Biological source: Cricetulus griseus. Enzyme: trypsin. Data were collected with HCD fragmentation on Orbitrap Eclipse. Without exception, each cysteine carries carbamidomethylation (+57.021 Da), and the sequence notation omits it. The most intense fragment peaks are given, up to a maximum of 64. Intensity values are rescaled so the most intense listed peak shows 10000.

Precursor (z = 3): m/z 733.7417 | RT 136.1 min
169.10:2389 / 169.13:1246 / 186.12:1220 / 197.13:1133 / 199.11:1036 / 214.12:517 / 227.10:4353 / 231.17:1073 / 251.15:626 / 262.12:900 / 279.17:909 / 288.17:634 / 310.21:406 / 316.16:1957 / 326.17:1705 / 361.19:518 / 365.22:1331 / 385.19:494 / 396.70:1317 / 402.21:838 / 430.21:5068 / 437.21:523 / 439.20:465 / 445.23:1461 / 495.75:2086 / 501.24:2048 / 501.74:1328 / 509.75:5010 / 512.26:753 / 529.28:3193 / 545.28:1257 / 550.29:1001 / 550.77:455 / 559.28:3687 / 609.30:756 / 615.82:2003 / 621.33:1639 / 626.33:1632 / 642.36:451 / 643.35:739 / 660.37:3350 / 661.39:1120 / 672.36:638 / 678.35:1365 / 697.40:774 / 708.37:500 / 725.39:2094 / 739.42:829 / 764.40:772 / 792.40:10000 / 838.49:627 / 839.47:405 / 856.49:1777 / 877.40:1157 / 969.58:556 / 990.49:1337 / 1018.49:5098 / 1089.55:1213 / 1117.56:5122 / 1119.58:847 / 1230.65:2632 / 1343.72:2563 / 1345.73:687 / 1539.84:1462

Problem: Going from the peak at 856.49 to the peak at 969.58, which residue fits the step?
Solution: The match is leucine or isoleucine (L/I): gap 113.09, residue mass 113.08.

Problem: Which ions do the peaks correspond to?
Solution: 231.17 y2, 660.37 y6, 856.49 y8, 969.58 y9, 251.15 b2, 437.21 b4, 550.29 b5, 621.33 b6, 678.35 b7, 792.40 b8, 396.70 b8++, 445.23 b9++, 1018.49 b10, 509.75 b10++, 1117.56 b11, 559.28 b11++, 1230.65 b12, 615.82 b12++, 1343.72 b13, 672.36 b13++, 1539.84 b15, 643.35 y6-NH3, 839.47 y8-NH3, 501.24 b10-NH3++, 550.77 b11-NH3++, 764.40 a8, 990.49 a10, 169.10 internal PA, 169.13 internal PV-CO, 186.12 internal NV-CO, 197.13 internal PV, 199.11 internal PE-CO, 214.12 internal NV, 227.10 internal PE, 262.12 internal FN, 310.21 internal LPV, 316.16 internal PAF, 326.17 internal PEV, 361.19 internal FNV, 365.22 internal PVPA, 430.21 internal PAFN, 529.28 internal PAFNV, 626.33 internal PVPAFN

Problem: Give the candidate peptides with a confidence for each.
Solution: HIADLAGNPEVILPVPAFNVI
Assignment confidence: 99%
Alternatives: none close

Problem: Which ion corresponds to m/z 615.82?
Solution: Peak at m/z 615.82, assigned b12++: the first 12 residues (HIADLAGNPEVI), charge 2+.